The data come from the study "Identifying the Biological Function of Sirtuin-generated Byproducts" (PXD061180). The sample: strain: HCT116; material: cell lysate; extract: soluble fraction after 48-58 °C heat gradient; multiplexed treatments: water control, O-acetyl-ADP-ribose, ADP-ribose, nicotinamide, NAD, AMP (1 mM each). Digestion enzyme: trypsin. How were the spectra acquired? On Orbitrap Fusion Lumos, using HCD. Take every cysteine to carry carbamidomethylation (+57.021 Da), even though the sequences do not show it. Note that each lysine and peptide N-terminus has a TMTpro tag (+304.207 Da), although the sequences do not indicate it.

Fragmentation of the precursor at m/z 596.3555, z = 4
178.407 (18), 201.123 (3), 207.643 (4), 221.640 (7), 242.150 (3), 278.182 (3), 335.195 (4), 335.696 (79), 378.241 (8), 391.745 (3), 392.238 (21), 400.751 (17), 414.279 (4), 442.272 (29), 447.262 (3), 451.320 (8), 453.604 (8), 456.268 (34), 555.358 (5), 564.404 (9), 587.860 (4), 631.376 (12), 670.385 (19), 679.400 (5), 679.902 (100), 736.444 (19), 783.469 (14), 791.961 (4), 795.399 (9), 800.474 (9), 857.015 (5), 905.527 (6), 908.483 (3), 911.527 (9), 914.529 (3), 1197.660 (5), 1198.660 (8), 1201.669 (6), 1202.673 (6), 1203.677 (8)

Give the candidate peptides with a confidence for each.
HLDLQLPSLRPEDLK
Confidence in the match: very high

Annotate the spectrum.
mz,ion
201.12,int(SL)
221.64,b1++
242.15,int(LQ)
278.18,b2++
335.70,b3++
392.24,b4++
414.28,a1
442.27,b1
447.26,b5-H2O++
451.32,y1
453.60,y9+++
456.27,b5++
555.36,b2
564.40,y2
587.86,y7++
631.38,y8++
670.39,b3
679.90,y9++
736.44,y10++
783.47,b4
791.96,y11-NH3++
800.47,y11++
857.02,y12++
905.53,y5
911.53,b5
914.53,y13++

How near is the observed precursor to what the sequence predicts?
The calculated m/z equals 596.3555; accordingly, the error equals 0.0 ppm.

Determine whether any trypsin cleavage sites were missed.
No missed cleavages.

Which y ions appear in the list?
y1, y2, y5, y7, y8, y9, y10, y11, y12 and y13.

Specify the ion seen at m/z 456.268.
The peak at m/z 456.268 comes from b5++, that is, the first 5 residues (HLDLQ), charge 2+.